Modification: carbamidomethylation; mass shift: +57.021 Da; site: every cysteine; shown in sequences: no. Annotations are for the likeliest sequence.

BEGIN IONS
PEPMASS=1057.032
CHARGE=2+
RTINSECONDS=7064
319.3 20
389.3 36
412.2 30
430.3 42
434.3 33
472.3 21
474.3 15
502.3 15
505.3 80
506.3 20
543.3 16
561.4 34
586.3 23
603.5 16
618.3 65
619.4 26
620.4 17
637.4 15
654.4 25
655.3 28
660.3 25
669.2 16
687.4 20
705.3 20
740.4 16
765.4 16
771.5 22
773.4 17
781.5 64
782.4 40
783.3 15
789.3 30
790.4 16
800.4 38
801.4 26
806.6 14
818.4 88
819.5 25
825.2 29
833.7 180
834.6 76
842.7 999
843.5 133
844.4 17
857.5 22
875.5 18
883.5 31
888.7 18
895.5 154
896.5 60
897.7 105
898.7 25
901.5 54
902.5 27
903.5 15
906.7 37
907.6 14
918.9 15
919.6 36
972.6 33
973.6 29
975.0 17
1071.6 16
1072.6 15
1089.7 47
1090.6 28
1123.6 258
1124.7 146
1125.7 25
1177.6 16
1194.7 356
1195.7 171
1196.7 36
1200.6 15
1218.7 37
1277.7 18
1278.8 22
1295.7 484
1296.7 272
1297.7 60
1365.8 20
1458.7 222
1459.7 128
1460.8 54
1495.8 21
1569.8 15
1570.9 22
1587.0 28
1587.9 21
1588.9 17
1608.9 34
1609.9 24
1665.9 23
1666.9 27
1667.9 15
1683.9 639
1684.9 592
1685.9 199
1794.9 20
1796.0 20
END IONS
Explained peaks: 319.3 = y3, 412.2 = b4-H2O, 430.3 = b4, 434.3 = y4, 505.3 = y5, 506.3 = y5+i, 618.3 = y6, 619.4 = y6+i, 655.3 = b6, 781.5 = y7, 782.4 = y7+i, 800.4 = b7-H2O, 818.4 = b7, 819.5 = b7+i, 833.7 = y15-H2O²⁺, 842.7 = y15²⁺, 895.5 = y8, 896.5 = y8+i, 897.7 = y16-H2O²⁺, 901.5 = b8-H2O, 906.7 = y16²⁺, 919.6 = b8, 972.6 = b9-H2O, 1071.6 = b10-H2O, 1089.7 = b10, 1090.6 = b10+i, 1123.6 = y10, 1124.7 = y10+i, 1194.7 = y11, 1195.7 = y11+i, 1200.6 = b11-H2O, 1218.7 = b11, 1295.7 = y12, 1296.7 = y12+i, 1458.7 = y13, 1459.7 = y13+i, 1495.8 = b13, 1587.0 = y14, 1587.9 = y14+i, 1608.9 = b14, 1609.9 = b14+i, 1665.9 = y15-H2O, 1666.9 = y15-NH3, 1667.9 = y15-NH3+i, 1683.9 = y15, 1684.9 = y15+i
Assignment: ITSQPQYTAVENYIADTAK
Certainty: firm, 99%
Modifications: none | Formula: C93H145N23O33 | Share of listed intensity explained: 79% | Backbone bonds with an ion: 14 of 18 | Source protein: Leucine--tRNA ligase (leuS, Q6MQU3) | Stretches of unproven order: I1-S3, T17-K19

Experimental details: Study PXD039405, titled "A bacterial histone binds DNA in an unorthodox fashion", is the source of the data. Recorded for this sample: organism: Bdellovibrio bacteriovorus; material: cells; extract: sucrose gradient top fraction (soluble cytosolic proteins); method: LTQ Orbitrap Velos, CID, 120 min stepped gradient. Proteins were digested with trypsin. Fragmentation technique: CID. Fragment m/z values are accurate only to about 0.5.